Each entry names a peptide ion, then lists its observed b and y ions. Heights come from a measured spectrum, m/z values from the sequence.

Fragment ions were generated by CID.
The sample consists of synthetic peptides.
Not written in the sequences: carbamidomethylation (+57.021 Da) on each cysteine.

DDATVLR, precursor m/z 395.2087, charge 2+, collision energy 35
-----
(175.119;100) y1
(231.061;58) b2
(280.182;3) y5++
(288.203;48) y2
(302.098;46) b3
(337.695;5) y6++
(403.146;20) b4
(488.319;88) y4
(502.214;11) b5
(559.356;73) y5
(615.298;85) b6
(674.383;3) y6
-----

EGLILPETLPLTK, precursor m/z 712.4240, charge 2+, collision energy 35
-----
(248.160;1) y2
(300.155;6) b3
(361.245;1) y3
(401.239;1) y7++
(413.239;10) b4
(449.766;2) y8++
(458.297;12) y4
(506.308;2) y9++
(526.324;24) b5
(562.850;1) y10++
(571.381;2) y5
(619.392;1) y11++
(623.376;1) b6
(647.903;1) y12++
(672.429;1) y6
(752.419;1) b7
(801.472;1) y7
(853.467;1) b8
(898.524;100) y8
(966.551;8) b9
(1011.608;28) y9
(1063.603;1) b10
(1124.693;8) y10
(1176.688;1) b11
(1277.735;1) b12
-----

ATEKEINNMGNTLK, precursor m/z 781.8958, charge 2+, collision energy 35
-----
(260.197;5) y2
(302.135;3) b3
(361.245;9) y3
(389.200;2) y7++
(430.230;9) b4
(446.221;1) y8++
(450.725;1) b8++
(475.287;9) y4
(516.245;1) b9++
(532.309;35) y5
(559.272;35) b5
(567.285;1) y10++
(601.777;3) b11++
(631.332;66) y11++
(652.301;13) b12++
(663.349;27) y6
(672.356;38) b6
(695.853;41) y12++
(746.377;20) y13++
(777.392;2) y7
(786.399;1) b7
(891.435;100) y8
(900.442;6) b8
(1004.519;91) y9
(1031.483;11) b9
(1088.504;6) b10
(1133.562;95) y10
(1202.547;7) b11
(1261.657;11) y11
(1303.595;10) b12
(1390.699;4) y12
(1416.679;10) b13
-----

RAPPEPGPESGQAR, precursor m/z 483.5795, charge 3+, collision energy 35
-----
(163.103;1) b3++
(175.119;1) y1
(211.629;1) b4++
(216.122;1) y4++
(228.146;2) b2
(246.156;1) y2
(259.638;1) y5++
(276.150;4) b5++
(324.159;1) y6++
(325.198;4) b3
(353.188;7) b7++
(372.685;47) y7++
(374.215;1) y3
(401.196;1) y8++
(401.714;2) b8++
(422.251;1) b4
(431.236;10) y4
(449.723;2) y9++
(466.235;8) b9++
(509.751;9) b10++
(514.244;1) y10++
(518.268;8) y5
(538.262;2) b11++
(551.294;100) b5
(602.291;3) b12++
(611.297;2) y12++
(637.810;2) b13++
(646.815;1) y13++
(647.311;2) y6
(648.346;1) b6
(705.368;18) b7
(744.363;10) y7
(801.385;3) y8
(802.421;1) b8
(898.438;4) y9
(931.463;1) b9
(1027.480;1) y10
(1075.517;1) b11
-----

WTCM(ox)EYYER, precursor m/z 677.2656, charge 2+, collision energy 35
-----
(288.134;14) b2
(304.162;31) y2
(315.648;1) y4++
(380.169;1) y5++
(448.165;4) b3
(467.225;71) y3
(533.702;100) y7++
(584.226;22) y8++
(595.200;6) b4
(630.288;48) y4
(724.243;8) b5
(759.331;34) y5
(887.306;12) b6
(906.366;35) y6
(1050.370;8) b7
(1066.397;88) y7
(1167.445;21) y8
(1179.412;8) b8
-----

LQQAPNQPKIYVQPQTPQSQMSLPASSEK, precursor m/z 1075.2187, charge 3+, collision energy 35
-----
(309.658;1) y6++
(363.187;2) y3
(366.200;1) y7++
(370.208;1) b3
(409.716;1) y8++
(441.246;3) b4
(450.219;3) y4
(475.237;1) y9++
(503.277;1) b9++
(521.257;1) y5
(538.298;1) b5
(539.266;1) y10++
(559.819;1) b10++
(582.782;1) y11++
(618.309;53) y6
(641.351;1) b11++
(652.341;1) b6
(695.338;16) y13++
(731.393;8) y7
(745.861;5) y14++
(754.915;13) b13++
(780.400;6) b7
(803.441;3) b14++
(809.891;1) y15++
(818.425;12) y8
(858.417;100) y16++
(867.470;7) b15++
(877.453;1) b8
(917.994;26) b16++
(922.446;9) y17++
(949.466;12) y9
(971.981;3) y18++
(1005.548;1) b9
(1053.512;8) y19++
(1077.525;1) y10
(1118.632;3) b10
(1164.557;10) y11
(1174.102;1) y21++
(1281.695;4) b11
(1286.657;7) y23++
(1292.615;2) y12
(1352.200;1) b24++
(1380.763;14) b12
(1389.668;49) y13
(1392.205;27) y25++
(1474.750;2) b27++
(1490.716;12) y14
(1491.753;16) y27++
(1508.822;59) b13
(1539.272;2) b28++
(1555.782;1) y28++
(1605.875;1) b14
(1618.774;2) y15
(1715.827;17) y16
(1733.933;3) b15
(1834.981;6) b16
(1843.885;1) y17
-----

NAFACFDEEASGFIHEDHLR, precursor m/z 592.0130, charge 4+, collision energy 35
-----
(175.119;1) y1
(186.087;3) b2
(213.135;1) y3++
(269.468;1) y6+++
(288.203;2) y2
(307.163;1) y7+++
(333.156;14) b3
(335.169;2) y5++
(356.186;2) y8+++
(375.193;2) y9+++
(404.193;7) b4
(404.204;7) y10+++
(425.262;3) y3
(427.883;4) y11+++
(460.241;8) y7++
(552.253;5) y14+++
(562.286;22) y9++
(564.224;27) b5
(601.276;3) y15+++
(605.802;16) y10++
(641.320;39) y11++
(654.620;9) y16+++
(669.331;2) y5
(678.299;58) y17+++
(693.283;3) b18+++
(705.842;20) y12++
(711.292;7) b6
(727.322;100) y18+++
(751.001;5) y19+++
(770.363;23) y13++
(806.390;2) y6
(826.319;5) b7
(827.876;7) y14++
(848.857;1) b15++
(901.411;10) y15++
(913.378;1) b16++
(919.474;1) y7
(955.361;3) b8
(970.891;1) b17++
(981.426;5) y16++
(1016.945;1) y17++
(1039.421;1) b18++
(1066.543;1) y8
(1084.404;4) b9
(1090.479;1) y18++
(1095.963;1) b19++
(1125.997;1) y19++
(1155.441;1) b10
-----

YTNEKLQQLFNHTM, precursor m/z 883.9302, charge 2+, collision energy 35
-----
(251.106;1) y2
(265.118;4) b2
(379.161;4) b3
(388.165;12) y3
(439.224;1) b7++
(502.208;22) y4
(503.254;6) b8++
(508.204;20) b4
(566.284;2) y9++
(630.332;5) y10++
(633.330;5) b10++
(636.299;15) b5
(649.276;42) y5
(690.351;6) b11++
(694.853;9) y11++
(749.383;51) b6
(751.875;28) y12++
(758.881;64) b12++
(762.360;37) y6
(802.398;16) y13++
(809.405;100) b13++
(877.441;3) b7
(890.419;5) y7
(1005.500;29) b8
(1018.477;26) y8
(1118.584;53) b9
(1131.562;51) y9
(1259.656;27) y10
(1265.652;47) b10
(1379.695;25) b11
(1388.699;6) y11
(1502.742;2) y12
(1516.754;2) b12
-----

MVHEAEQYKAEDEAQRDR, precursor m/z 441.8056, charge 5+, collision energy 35
-----
(149.421;1) y3+++
(175.119;5) y1
(192.107;1) y4+++
(223.627;1) y3++
(231.116;2) b2
(249.112;3) b4++
(284.631;5) b5++
(287.656;1) y4++
(290.146;1) y2
(297.142;1) y7+++
(323.175;27) y5++
(340.156;3) y8+++
(349.152;14) b6++
(363.836;9) y9+++
(368.175;9) b3
(387.696;50) y6++
(396.522;3) b10+++
(406.534;10) y10+++
(413.182;6) b7++
(445.210;5) y7++
(446.247;1) y3
(460.888;57) y11+++
(477.878;13) b12+++
(494.713;100) b8++
(497.218;7) b4
(503.574;40) y12+++
(509.731;14) y8++
(545.250;26) y9++
(546.589;45) y13+++
(558.761;7) b9++
(568.255;7) b5
(570.268;26) y14+++
(574.306;1) y4
(587.258;1) b15+++
(609.297;4) y10++
(613.282;45) y15+++
(639.292;1) b16+++
(645.343;1) y5
(658.801;6) b11++
(658.968;6) y16+++
(677.634;1) b17+++
(690.829;3) y11++
(691.991;1) y17+++
(697.297;5) b6
(716.314;5) b12++
(754.858;1) y12++
(780.835;1) b13++
(816.354;1) b14++
(825.356;3) b7
(889.412;1) y7
(988.419;1) b8
-----

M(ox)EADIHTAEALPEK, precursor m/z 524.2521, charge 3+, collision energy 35
-----
(187.108;3) y3++
(276.155;5) y2
(277.085;13) b2
(279.168;2) y5++
(348.122;13) b3
(357.150;14) b6++
(373.208;20) y3
(379.208;3) y7++
(407.674;11) b7++
(429.732;4) y8++
(443.192;7) b8++
(463.149;50) b4
(486.292;20) y4
(498.261;25) y9++
(543.232;8) b10++
(554.803;100) y10++
(557.329;14) y5
(576.233;4) b5
(599.774;5) b11++
(612.317;28) y11++
(647.836;94) y12++
(648.300;94) b12++
(686.372;31) y6
(712.357;21) y13++
(712.822;21) b13++
(713.292;10) b6
(757.409;12) y7
(814.340;2) b7
(858.457;16) y8
(885.377;1) b8
(995.516;1) y9
(1014.420;1) b9
(1085.457;1) b10
(1198.541;1) b11
(1295.594;1) b12
-----

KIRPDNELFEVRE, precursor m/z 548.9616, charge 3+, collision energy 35
-----
(242.186;1) b2
(248.174;1) b4++
(266.640;1) y4++
(304.162;3) y2
(305.687;6) b5++
(340.174;12) y5++
(362.709;2) b6++
(396.716;4) y6++
(398.287;4) b3
(403.230;32) y3
(427.230;20) b7++
(461.237;9) y7++
(483.772;42) b8++
(518.259;1) y8++
(532.273;38) y4
(557.306;7) b9++
(610.367;6) b5
(621.828;10) b10++
(624.299;4) y10++
(671.362;2) b11++
(679.341;100) y5
(702.349;13) y11++
(724.410;2) b6
(749.412;6) b12++
(758.891;23) y12++
(792.425;16) y6
(853.453;8) b7
(921.468;1) y7
(966.537;5) b8
(1035.510;5) y8
(1113.605;1) b9
(1150.537;1) y9
(1242.648;1) b10
(1247.590;1) y10
-----

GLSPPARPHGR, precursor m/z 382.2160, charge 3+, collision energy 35
-----
(171.113;19) b2
(175.119;3) y1
(185.103;2) y3++
(232.140;1) y2
(258.145;15) b3
(311.680;1) y5++
(340.198;1) b7++
(347.199;2) y6++
(355.198;1) b4
(369.199;1) y3
(388.724;1) b8++
(395.725;18) y7++
(444.252;87) y8++
(452.250;3) b5
(457.254;1) b9++
(466.252;1) y4
(485.764;1) b10++
(487.768;100) y9++
(523.287;2) b6
(544.310;2) y10++
(622.353;1) y5
(679.389;1) b7
(887.496;1) y8
-----

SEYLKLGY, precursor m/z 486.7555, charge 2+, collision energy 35
-----
(182.081;3) y1
(217.082;38) b2
(239.103;2) y2
(297.186;1) y5++
(311.166;1) b5++
(352.187;5) y3
(367.708;1) b6++
(378.718;8) y6++
(380.145;16) b3
(396.219;1) b7++
(443.239;1) y7++
(480.282;10) y4
(493.229;3) b4
(593.366;28) y5
(621.324;2) b5
(734.408;3) b6
(756.429;100) y6
(791.430;4) b7
(885.472;1) y7
-----